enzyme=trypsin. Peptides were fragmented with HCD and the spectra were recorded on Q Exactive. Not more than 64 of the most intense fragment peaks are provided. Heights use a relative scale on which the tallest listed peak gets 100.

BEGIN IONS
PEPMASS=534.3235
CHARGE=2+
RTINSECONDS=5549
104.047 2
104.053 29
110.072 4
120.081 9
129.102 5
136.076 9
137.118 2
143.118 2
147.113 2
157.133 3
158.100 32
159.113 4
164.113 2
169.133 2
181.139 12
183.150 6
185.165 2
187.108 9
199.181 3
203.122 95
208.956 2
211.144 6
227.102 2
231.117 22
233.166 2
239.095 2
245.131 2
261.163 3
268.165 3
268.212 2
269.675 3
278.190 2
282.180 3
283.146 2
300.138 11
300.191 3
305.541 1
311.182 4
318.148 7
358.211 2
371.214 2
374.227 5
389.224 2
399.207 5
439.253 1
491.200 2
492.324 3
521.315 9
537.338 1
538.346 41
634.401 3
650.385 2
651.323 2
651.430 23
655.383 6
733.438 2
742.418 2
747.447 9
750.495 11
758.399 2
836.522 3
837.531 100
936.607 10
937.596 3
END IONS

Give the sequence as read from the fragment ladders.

For the precursor at m/z 534.3235 in charge state 2+, the neutral mass is 1066.632 Da.

The y ions, taken from the C-terminus, build up from water plus a proton (19.018):
y1 181.139: +162.121 = R(+6.02)
y? 538.346: +357.207 = a gap, not read here
y? 651.430: +113.084 = L/I
y? 750.495: +99.065 = V
y? 837.531: +87.036 = S
y? 936.607: +99.076 = V
Difference between MH+ and the last y ion: 131.03 = M

The b series is read from the N-terminus and starts from a proton (1.007):
b2 231.117: +230.110 = a gap that may be E + T, or M + V (this step gives no order)
b3 318.148: +87.031 = S

Combined: MVSVL<357.207>R(+6.02). These steps give only the mass of each gap. L = Leu or Ile.

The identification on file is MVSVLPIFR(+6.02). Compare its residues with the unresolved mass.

The gap of 357.207 is PIF, calculated 357.205.
Whole peptide: calculated 1066.630 Da, measured 1066.632.

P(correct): 0.99
Assigned peaks: 104.053 -> imm M, 120.081 -> imm F, 159.113 -> int(VS-CO), 164.113 -> y1-NH3+, 181.139 -> y1+, 183.150 -> int(LP-CO), 187.108 -> int(VS), 203.122 -> a2+, 211.144 -> int(LP), 231.117 -> b2+, 261.163 -> y4-NH3++, 269.675 -> y4++, 282.180 -> int(SVL-H2O), 300.138 -> b3-H2O+, 300.191 -> int(SVL), 311.182 -> y2-NH3+, 318.148 -> b3+, 358.211 -> int(PIF), 399.207 -> b4-H2O+, 521.315 -> y4-NH3+, 538.346 -> y4+, 634.401 -> y5-NH3+, 651.430 -> y5+, 750.495 -> y6+, 837.531 -> y7+, 936.607 -> y8+